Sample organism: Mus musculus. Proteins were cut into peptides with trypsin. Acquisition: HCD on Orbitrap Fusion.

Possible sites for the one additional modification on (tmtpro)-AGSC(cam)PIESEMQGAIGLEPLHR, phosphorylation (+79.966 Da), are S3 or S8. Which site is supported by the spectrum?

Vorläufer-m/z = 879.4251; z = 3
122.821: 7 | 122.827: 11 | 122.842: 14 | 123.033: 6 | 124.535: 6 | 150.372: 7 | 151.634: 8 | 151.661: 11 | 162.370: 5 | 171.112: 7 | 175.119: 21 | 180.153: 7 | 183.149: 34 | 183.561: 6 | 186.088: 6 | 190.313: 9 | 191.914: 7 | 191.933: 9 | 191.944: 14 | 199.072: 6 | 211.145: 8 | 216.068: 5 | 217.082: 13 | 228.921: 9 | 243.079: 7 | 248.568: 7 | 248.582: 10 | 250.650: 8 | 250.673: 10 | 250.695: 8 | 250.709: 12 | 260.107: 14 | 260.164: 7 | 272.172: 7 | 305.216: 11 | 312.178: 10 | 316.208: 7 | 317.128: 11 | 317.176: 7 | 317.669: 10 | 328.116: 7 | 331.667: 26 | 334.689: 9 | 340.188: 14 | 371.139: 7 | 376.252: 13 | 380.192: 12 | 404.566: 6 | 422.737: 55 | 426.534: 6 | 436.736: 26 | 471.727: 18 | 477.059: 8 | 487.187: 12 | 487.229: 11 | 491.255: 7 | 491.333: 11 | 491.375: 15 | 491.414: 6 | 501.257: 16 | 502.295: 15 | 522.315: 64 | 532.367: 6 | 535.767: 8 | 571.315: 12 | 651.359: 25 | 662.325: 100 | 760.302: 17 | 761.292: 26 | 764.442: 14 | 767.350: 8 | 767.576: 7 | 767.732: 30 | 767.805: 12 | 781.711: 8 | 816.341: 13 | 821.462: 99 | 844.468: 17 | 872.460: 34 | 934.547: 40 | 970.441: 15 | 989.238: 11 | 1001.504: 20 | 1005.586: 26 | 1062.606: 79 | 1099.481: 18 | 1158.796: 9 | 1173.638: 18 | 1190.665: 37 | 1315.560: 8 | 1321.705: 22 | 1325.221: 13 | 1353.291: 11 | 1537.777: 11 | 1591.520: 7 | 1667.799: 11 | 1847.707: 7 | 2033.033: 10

With the modification at S3, the peptide reads (tmtpro)-AGS(ph)C(cam)PIESEMQGAIGLEPLHR. Take b4 at 760.302, b7 at 1099.481 and y14 at 1537.777: this evidence fits S3 and not S8.

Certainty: 99%
Matched peaks: 171.112 = internal-IG; 175.119 = y1; 183.149 = internal-PI-CO; 186.088 = internal-QG; 199.072 = internal-ES-H2O; 211.145 = internal-PI; 217.082 = internal-ES; 260.107 = internal-MQ; 305.216 = tag ion; 312.178 = y2; 317.128 = internal-MQG; 317.176 = y5-H2O²⁺; 317.669 = y5-NH3²⁺; 340.188 = internal-PIE; 376.252 = b1; 502.295 = b3-H3PO4; 522.315 = y4; 651.359 = y5; 662.325 = b4-H3PO4; 760.302 = b4; 764.442 = y6; 821.462 = y7; 872.460 = b6-H3PO4; 934.547 = y8; 970.441 = b6; 1001.504 = b7-H3PO4; 1005.586 = y9; 1062.606 = y10; 1099.481 = b7; 1173.638 = y11-NH3; 1190.665 = y11; 1315.560 = b9; 1321.705 = y12; 1537.777 = y14